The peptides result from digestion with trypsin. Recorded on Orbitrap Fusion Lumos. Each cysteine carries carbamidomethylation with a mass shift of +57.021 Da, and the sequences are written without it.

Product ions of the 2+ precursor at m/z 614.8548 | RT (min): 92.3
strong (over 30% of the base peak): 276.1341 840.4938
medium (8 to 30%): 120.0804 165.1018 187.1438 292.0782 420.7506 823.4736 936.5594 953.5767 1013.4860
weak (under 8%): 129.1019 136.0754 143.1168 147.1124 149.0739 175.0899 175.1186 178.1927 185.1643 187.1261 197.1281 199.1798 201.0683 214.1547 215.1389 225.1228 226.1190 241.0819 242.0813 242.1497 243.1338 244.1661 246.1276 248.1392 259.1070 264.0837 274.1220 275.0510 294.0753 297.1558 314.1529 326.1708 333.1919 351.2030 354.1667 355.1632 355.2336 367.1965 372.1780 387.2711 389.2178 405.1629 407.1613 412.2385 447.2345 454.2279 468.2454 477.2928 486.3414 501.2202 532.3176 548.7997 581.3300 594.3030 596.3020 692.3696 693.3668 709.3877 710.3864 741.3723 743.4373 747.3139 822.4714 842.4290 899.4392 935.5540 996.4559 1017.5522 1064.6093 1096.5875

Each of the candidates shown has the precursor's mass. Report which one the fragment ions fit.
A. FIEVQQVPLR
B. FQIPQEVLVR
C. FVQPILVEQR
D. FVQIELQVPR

Chosen: B (FQIPQEVLVR). Number of matched b and y ions: 1 for A, 10 for B, 1 for C and 1 for D.

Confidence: secure, 99%
What each peak is:
mz,ion
120.0804,immonium F
175.1186,y1
214.1547,internal QI-CO
226.1190,internal PQ
242.1497,internal QI
248.1392,a2
259.1070,b2-NH3
276.1341,b2
355.1632,internal PQE
387.2711,y3
389.2178,b3
412.2385,y7-NH3++
420.7506,y7++
454.2279,internal PQEV
477.2928,y8++
486.3414,y4
532.3176,y9-H2O++
743.4373,y6
823.4736,y7-NH3
840.4938,y7
936.5594,y8-NH3
953.5767,y8
1064.6093,y9-NH3
Probably mixed in: MCLLQITGYK [z=2] - y1 147.1124, b2 292.0782, y3 367.1965, b3 405.1629, y4 468.2454, y5 581.3300, y6 709.3877, y7 822.4714, y8 935.5540